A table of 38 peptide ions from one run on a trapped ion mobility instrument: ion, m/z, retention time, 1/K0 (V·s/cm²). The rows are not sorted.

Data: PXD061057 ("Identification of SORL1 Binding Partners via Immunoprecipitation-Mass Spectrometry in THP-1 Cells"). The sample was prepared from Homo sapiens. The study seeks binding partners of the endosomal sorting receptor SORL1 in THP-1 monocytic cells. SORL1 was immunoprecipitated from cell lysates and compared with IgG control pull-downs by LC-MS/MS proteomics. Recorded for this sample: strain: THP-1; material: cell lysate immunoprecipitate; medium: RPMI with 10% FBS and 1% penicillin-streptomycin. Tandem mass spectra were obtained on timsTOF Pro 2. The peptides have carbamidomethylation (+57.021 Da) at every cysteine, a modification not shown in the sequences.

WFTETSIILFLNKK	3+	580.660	64.7	0.846
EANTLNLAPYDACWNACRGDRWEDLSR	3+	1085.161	53.0	1.030
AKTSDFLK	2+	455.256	16.7	0.801
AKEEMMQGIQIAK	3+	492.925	31.8	0.763
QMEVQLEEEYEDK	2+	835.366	39.3	1.036
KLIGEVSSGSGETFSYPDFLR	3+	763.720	56.4	0.878
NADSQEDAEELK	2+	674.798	18.5	0.941
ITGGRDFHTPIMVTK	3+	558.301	31.5	0.795
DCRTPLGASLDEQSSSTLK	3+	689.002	37.5	0.843
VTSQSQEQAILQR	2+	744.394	26.5	0.974
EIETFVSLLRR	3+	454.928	52.7	0.776
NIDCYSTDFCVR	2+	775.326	41.9	0.994
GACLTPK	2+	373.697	11.5	0.740
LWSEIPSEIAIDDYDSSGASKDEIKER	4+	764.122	53.5	0.992
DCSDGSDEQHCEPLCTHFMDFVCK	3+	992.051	52.2	1.007
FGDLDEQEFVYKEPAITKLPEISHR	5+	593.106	53.2	0.828
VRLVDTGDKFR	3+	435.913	24.1	0.768
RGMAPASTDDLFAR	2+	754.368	35.5	1.001
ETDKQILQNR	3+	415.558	15.4	0.734
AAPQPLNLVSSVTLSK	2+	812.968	56.1	1.060
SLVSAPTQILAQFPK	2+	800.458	62.5	1.047
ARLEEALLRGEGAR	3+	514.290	29.3	0.835
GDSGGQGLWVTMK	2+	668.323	42.2	0.925
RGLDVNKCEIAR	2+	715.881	19.8	0.991
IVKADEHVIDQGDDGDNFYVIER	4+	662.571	43.8	0.862
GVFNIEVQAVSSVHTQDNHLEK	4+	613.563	46.3	0.856
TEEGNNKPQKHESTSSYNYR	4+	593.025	11.3	0.829
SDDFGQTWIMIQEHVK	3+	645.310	57.4	0.874
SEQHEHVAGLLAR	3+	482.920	19.7	0.797
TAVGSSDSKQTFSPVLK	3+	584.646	30.9	0.815
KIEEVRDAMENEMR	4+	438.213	30.5	0.753
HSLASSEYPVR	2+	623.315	20.2	0.920
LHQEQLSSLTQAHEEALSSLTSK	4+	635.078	43.1	0.900
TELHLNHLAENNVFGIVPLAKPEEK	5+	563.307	53.2	0.907
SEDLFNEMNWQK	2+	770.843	52.1	0.980
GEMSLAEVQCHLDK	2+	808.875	37.8	1.027
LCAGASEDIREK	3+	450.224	18.2	0.769
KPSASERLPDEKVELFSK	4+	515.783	32.3	0.813